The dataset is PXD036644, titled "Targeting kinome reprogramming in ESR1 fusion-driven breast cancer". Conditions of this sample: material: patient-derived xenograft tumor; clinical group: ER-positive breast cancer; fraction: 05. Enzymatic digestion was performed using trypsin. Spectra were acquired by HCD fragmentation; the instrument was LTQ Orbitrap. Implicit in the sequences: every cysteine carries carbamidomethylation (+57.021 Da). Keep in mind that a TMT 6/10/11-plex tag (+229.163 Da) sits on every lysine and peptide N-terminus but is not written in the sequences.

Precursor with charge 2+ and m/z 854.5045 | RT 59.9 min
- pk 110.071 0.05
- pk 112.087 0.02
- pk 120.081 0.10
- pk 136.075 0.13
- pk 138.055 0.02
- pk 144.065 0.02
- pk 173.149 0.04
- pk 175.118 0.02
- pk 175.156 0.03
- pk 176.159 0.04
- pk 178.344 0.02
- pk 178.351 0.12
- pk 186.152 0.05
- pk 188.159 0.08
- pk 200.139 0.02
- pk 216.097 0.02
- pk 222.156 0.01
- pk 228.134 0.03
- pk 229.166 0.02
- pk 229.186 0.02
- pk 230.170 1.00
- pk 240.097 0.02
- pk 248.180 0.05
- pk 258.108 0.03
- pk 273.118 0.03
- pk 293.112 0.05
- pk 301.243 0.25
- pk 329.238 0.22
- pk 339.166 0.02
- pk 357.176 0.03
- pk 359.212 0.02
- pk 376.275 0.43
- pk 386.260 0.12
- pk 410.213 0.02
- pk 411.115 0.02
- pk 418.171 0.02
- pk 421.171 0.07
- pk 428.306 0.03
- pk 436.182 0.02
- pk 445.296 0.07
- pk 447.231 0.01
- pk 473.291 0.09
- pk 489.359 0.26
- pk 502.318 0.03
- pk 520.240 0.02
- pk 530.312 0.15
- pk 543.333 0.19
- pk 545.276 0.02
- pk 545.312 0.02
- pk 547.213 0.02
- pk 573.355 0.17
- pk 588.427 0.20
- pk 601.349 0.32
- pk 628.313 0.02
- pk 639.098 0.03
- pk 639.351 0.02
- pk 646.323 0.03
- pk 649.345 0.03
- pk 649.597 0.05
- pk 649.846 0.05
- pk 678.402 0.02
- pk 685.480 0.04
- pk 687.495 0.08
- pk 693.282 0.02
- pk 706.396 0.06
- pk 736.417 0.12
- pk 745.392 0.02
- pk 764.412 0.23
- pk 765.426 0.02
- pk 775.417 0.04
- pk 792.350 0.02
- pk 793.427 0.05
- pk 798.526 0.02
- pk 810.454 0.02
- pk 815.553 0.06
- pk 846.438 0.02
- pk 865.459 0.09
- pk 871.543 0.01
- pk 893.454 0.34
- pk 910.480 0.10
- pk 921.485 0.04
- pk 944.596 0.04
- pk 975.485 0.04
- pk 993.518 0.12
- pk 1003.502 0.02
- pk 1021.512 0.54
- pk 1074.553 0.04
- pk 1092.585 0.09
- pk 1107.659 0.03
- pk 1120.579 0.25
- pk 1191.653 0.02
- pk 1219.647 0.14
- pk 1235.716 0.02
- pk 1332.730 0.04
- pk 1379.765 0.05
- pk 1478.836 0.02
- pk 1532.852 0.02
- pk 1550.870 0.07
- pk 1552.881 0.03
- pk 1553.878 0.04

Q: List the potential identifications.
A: VGSGAYEQVVIK (firm)

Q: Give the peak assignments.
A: 136.075 immonium Y, 200.139 QV-CO internal, 216.097 SGA internal, 228.134 QV internal, 230.170 tag ion, 240.097 EQ-H2O internal, 258.108 EQ internal, 273.118 GSGA internal, 293.112 YE internal, 301.243 a1, 329.238 b1, 339.166 EQV-H2O internal, 357.176 EQV internal, 376.275 y1, 386.260 b2, 421.171 YEQ internal, 445.296 a3, 473.291 b3, 489.359 y2, 502.318 a4, 520.240 YEQV internal, 530.312 b4, 573.355 a5, 588.427 y3, 601.349 b5, 687.495 y4, 736.417 a6, 764.412 b6, 798.526 y5-NH3, 815.553 y5, 865.459 a7, 893.454 b7, 944.596 y6, 993.518 a8, 1003.502 b8-H2O, 1021.512 b8, 1092.585 a9, 1107.659 y7, 1120.579 b9, 1191.653 a10, 1219.647 b10, 1235.716 y9, 1332.730 b11, 1379.765 y11

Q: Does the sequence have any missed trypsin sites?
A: Missed sites: 0.

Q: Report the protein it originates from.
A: EEIG family member 2 (EEIG2, Q5T8I3, Homo sapiens), residues 348 to 359; the same sequence is also encoded elsewhere (other genes: 1).